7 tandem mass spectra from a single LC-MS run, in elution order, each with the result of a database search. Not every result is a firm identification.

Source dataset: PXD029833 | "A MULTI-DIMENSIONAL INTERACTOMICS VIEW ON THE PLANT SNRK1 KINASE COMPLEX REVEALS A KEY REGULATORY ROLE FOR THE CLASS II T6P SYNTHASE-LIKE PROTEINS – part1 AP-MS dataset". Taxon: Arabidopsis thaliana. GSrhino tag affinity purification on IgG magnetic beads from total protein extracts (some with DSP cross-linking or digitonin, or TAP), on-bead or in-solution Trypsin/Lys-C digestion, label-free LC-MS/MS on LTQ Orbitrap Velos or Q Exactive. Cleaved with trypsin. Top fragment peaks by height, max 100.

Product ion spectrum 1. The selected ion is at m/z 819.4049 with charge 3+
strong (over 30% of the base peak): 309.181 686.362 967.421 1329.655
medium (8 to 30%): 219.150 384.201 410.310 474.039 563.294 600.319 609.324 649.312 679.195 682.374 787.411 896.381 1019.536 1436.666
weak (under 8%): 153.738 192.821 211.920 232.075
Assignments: {"b13-H2O++": 686.362, "y9+": 967.421, "b9+": 1019.536, "b11-H2O++": 600.319, "b3+": 384.201, "b11++": 609.324, "y8+": 896.381, "y6+": 649.312, "b6+": 682.374, "y14+": 1436.666, "a2+": 219.150, "internal AC[+57.0215]": 232.075}
Possible identities:
1) FVHAQVIHSPTATVAC[+57.0215]SASSQEK selected as M+1, 0.90
Modified residues: carbamidomethylation on C16
Intensity explained: 51%

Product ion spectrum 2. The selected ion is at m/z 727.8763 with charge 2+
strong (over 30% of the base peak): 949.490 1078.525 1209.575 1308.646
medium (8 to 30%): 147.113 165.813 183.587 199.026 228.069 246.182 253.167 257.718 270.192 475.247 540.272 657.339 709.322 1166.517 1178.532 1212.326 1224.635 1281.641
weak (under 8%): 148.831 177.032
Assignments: {"b9+": 1078.525, "b10+": 1209.575, "b11+": 1308.646, "b8+": 949.490, "y1+": 147.113, "b8++": 475.247, "b2-NH3+": 253.167, "b2+": 270.192, "y2+": 246.182}
Possible identities:
1) LRPANYYAEMVK, 0.85
2) none of these, 0.15
Modified residues: none
Precursor error: -0.5 ppm
Intensity explained: 59%

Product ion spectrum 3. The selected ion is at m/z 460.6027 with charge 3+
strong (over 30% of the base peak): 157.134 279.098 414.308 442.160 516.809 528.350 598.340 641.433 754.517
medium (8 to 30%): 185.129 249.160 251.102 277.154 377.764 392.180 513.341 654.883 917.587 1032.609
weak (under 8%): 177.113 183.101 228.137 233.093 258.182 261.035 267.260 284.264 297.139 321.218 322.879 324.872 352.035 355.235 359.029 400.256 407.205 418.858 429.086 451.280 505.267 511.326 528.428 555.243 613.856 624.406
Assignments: {"y9++": 598.340, "y5+": 641.433, "a2+": 157.134, "y4+": 528.350, "y8++": 516.809, "y6+": 754.517, "internal YD": 279.098, "y3+": 414.308, "internal YDY": 442.160, "internal YD-CO": 251.102, "y7+": 917.587, "internal LYD": 392.180, "internal LY-CO": 249.160, "y6++": 377.764, "b2+": 185.129, "y10++": 654.883, "y8+": 1032.609, "internal LY": 277.154, "y5++": 321.218, "internal LYDY": 555.243, "y4-NH3+": 511.326, "y5-NH3+": 624.406, "internal DYLL": 505.267}
Possible identities:
1) ALYDYLLNPK[+42.0470]K, 0.80
2) ALYDYLLNPKK[+42.0470], 0.05
3) none of these, 0.15

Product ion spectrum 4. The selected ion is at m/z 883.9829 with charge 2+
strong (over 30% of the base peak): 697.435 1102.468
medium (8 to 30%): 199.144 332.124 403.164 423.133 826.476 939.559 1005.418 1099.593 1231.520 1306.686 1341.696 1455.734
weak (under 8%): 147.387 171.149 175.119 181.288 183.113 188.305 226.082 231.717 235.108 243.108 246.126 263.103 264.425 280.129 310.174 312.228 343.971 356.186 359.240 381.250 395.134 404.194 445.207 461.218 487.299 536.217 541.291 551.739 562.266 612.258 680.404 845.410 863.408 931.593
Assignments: {"y6+": 697.435, "y7+": 826.476, "y9+": 1099.593, "y12+": 1455.734, "y8+": 939.559, "b2+": 199.144, "internal C[+57.0215]IE": 403.164, "y11+": 1341.696, "y3+": 359.240, "y1+": 175.119, "a2+": 171.149, "y4+": 487.299, "y6-NH3+": 680.404, "b3+": 312.228, "y9-H2O++": 541.291}
Possible identities:
1) VVINQNC[+57.0215]IEPLQALR, 0.99
Modified residues: carbamidomethylation on C7
Precursor error: +0.2 ppm
Intensity explained: 42%

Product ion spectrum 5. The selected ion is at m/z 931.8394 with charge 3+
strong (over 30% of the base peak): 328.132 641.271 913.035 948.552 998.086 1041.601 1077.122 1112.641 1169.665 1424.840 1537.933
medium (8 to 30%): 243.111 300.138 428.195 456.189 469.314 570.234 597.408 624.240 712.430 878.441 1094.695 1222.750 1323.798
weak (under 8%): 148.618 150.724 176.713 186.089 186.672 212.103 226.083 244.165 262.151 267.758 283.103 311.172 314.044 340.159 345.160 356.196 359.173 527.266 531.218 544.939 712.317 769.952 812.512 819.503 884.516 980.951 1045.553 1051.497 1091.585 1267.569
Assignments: {"b6+": 641.271, "y21++": 1077.122, "y20++": 1041.601, "y18++": 948.552, "y23++": 1169.665, "y17++": 913.035, "y22++": 1112.641, "y19++": 998.086, "y13+": 1424.840, "y14+": 1537.933, "b3+": 328.132, "y12+": 1323.798, "y5+": 597.408, "b5+": 570.234, "b4+": 456.189, "y4+": 469.314, "y10+": 1094.695, "internal QN": 243.111, "y6+": 712.430, "y11+": 1222.750, "a3+": 300.138, "a4+": 428.195, "b6-NH3+": 624.240, "y2+": 244.165, "y16++": 884.516, "internal VAGM": 359.173, "internal NA": 186.089}
Possible identities:
1) C[+39.9949]ALQNAASVAGMVLTTQAIVVDKPKPK, 0.70
2) none of these, 0.30

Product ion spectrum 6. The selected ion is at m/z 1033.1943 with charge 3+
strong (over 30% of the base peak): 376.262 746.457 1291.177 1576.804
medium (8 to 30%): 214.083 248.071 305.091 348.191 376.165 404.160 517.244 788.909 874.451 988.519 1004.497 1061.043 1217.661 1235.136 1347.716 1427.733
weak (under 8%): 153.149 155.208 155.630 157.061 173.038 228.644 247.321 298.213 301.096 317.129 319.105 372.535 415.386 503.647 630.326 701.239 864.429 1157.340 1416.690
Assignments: {"y13+": 1576.804, "y6+": 746.457, "y22++": 1291.177, "b3+": 305.091, "b4+": 404.160, "y17++": 1004.497, "b2+": 248.071, "a4+": 376.165, "y13++": 788.909, "y18++": 1061.043, "b5+": 517.244, "internal LYA": 348.191, "y10+": 1217.661, "y23++": 1347.716, "internal C[+57.0215]GV": 317.129, "internal ALL": 298.213, "b8+": 864.429, "b6+": 630.326, "internal C[+57.0215]GT-H2O": 301.096, "internal C[+57.0215]GT": 319.105}
Possible identities:
1) SC[+57.0215]GVILYALLC[+57.0215]GTLPFDDENIPNLFKK, 0.90
Modified residues: carbamidomethylation on C2 and carbamidomethylation on C11
Precursor error: -1.7 ppm
Intensity explained: 74%

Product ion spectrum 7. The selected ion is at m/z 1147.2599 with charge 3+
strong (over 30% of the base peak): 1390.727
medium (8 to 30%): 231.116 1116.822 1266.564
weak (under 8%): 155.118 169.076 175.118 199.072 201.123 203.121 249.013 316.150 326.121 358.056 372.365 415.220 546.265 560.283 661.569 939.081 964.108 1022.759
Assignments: {"y25++": 1390.727, "b2+": 231.116, "b5+": 560.283, "internal IS": 201.123, "internal SEV": 316.150, "a2+": 203.121, "y1+": 175.118}
Possible identities:
1) VMISEVPTVAIDLVEIEVNSSVLNDEFIAHR selected as M+1, 0.40
2) VMISEVPTVAIDLVEIEVN[+0.9840]SSVLNDEFIAHR, 0.10
3) VMISEVPTVAIDLVEIEVNSSVLN[+0.9840]DEFIAHR, 0.10
4) none of these, 0.40